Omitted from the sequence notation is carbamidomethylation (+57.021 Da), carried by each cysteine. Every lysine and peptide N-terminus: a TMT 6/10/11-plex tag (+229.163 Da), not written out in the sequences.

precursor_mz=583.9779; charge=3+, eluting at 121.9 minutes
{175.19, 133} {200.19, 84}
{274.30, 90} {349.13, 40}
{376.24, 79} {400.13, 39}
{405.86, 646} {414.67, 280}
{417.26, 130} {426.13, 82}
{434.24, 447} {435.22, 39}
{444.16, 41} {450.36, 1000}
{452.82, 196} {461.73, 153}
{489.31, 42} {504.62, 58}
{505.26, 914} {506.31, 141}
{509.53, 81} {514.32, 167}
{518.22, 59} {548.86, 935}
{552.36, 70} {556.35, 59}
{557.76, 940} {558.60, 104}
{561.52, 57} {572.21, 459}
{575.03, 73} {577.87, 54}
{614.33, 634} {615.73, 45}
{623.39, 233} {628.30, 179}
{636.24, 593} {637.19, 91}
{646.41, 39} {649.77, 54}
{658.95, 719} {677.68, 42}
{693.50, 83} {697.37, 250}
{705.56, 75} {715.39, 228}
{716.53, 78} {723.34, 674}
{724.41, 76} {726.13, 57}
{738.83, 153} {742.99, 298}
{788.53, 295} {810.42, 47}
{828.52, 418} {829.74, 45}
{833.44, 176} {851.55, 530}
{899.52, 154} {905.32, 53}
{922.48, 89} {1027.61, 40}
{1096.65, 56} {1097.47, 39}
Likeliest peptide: IDGISIAQSMACVR
Certainty: 99%
Formula: C70[13C]4H129N20[15N]O23S2 | Calculated monoisotopic mass: 1748.9116 Da | Error: +0.1 ppm | Matched intensity: 77% | Cleavages seen: 10 of 13 | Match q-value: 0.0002 | Protein: peptidylprolyl isomerase (PAPYR_7939, A0ABQ8UD62) | Protein's organism: Paratrimastix pyriformis | Observed mass: 1748.912 Da | Order not shown by the fragments: I1-I4
Ion assignments:
* 175.19 = y1
* 274.30 = y2
* 417.26 = y7-H2O++ or y3-NH3
* 426.13 = y7++
* 434.24 = y3
* 435.22 = y3 M+1
* 450.36 = b7++
* 452.82 = y8-H2O++
* 461.73 = y8++
* 505.26 = y4
* 506.31 = y4 M+1
* 514.32 = b8++
* 518.22 = y9++
* 548.86 = b9-H2O++
* 557.76 = b9++
* 614.33 = b10-H2O++
* 623.39 = b10++
* 628.30 = b4
* 636.24 = y5
* 637.19 = y5 M+1
* 658.95 = b11++
* 697.37 = b5-H2O
* 715.39 = b5
* 716.53 = b5 M+1
* 723.34 = y6
* 724.41 = y6 M+1
* 738.83 = b12++
* 788.53 = b13++
* 810.42 = b6-H2O
* 828.52 = b6
* 851.55 = y7
* 899.52 = b7
* 922.48 = y8
* 1027.61 = b8
* 1096.65 = b9-H2O
* 1097.47 = b9-H2O M+1

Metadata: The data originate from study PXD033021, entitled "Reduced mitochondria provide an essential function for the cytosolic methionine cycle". In terms of species, the sample is from Paratrimastix pyriformis. Enzymatic digestion was performed using trypsin. Fragmentation by CID; spectra measured on Orbitrap Fusion. Fragments were measured at unit resolution, so match them within 0.5 m/z.